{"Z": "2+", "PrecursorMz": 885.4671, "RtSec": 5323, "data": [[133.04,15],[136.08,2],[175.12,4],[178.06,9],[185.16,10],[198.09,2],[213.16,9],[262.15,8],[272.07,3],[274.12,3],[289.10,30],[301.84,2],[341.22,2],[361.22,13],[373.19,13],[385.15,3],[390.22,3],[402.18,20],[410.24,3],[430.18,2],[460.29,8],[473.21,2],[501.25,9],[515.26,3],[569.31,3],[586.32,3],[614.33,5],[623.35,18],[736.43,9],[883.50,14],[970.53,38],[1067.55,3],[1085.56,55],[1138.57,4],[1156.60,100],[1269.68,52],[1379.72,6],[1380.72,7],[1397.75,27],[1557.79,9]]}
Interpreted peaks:
175.12,y_1 +R
262.15,y_2 +S
361.22,y_3 +V
460.29,y_4 +V
623.35,y_5 +Y
736.43,y_6 +I
883.50,y_7 +F
970.53,y_8 +S
1085.56,y_9 +D
1156.60,y_10 +A
1269.68,y_11 +L
1397.75,y_12 +Q
1557.79,y_13 +C[Carbamidomethyl]
213.16,b_2 +VL
373.19,b_3 +C[Carbamidomethyl]
501.25,b_4 +Q
614.33,b_5 +L
1067.55,y_9-H2O
1380.72,y_12-NH3
185.16,a_2
274.12,internal LC[Carbamidomethyl]
289.10,internal C[Carbamidomethyl]Q
402.18,internal LC[Carbamidomethyl]Q
473.21,internal C[Carbamidomethyl]QLA
515.26,internal LC[Carbamidomethyl]QL
133.04,C(cam) immonium
136.08,Y immonium
Sequence: VLC[Carbamidomethyl]QLADSFIYVVSR
Match probability: 0.99
Modifications: carbamidomethylation on C3
Chemical formula: C80H128N20O23S
Theoretical neutral mass: 1768.9182 Da
Backbone bonds with an ion: 13 of 14
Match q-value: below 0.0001
Protein: Tryptophan synthase (SMACR_08139, A0A8S8ZDN7)
Position in protein: 165-179
Protein's organism: Sordaria macrospora
Stretches of unproven order: V1-L2

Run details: Sampled organism(s): Sordaria macrospora. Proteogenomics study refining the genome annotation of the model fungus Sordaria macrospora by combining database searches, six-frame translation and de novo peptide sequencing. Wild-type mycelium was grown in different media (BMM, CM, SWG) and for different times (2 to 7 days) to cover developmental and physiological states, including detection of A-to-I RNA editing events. Sample conditions: strain: R19027 (wild type); genotype: wild type; genome: PRJNA391581; material: mycelium; time: 7 days; medium: BMM liquid medium; method: trypsin digestion, pH 8. Protease: trypsin.